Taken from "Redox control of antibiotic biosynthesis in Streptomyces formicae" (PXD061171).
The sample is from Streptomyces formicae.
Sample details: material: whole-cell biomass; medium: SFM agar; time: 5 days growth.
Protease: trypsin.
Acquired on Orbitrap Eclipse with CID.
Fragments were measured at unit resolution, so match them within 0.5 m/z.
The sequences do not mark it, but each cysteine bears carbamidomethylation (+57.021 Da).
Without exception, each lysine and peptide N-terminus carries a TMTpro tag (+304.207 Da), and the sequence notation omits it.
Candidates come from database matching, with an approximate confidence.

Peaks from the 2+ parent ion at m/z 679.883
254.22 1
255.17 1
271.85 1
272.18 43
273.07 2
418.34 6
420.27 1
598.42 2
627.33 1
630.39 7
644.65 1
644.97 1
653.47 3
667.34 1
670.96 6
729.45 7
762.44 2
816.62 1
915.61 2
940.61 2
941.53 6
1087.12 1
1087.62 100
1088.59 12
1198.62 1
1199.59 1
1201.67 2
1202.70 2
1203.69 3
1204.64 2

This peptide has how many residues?
Length: 10 residues.

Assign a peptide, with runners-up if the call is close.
{"LPDVSVGDPR": "99%"}

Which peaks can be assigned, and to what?
y2 at 272.18 | y9 at 941.53 | b1 at 418.34 | b6 at 915.61 | b8 at 1087.62 | parent-H2O^2+ at 670.96 | b8 iso1 at 1088.59

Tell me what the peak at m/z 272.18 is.
m/z 272.18 is y2: the last 2 residues (PR), charge 1+.

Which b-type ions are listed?
b1, b6 and b8.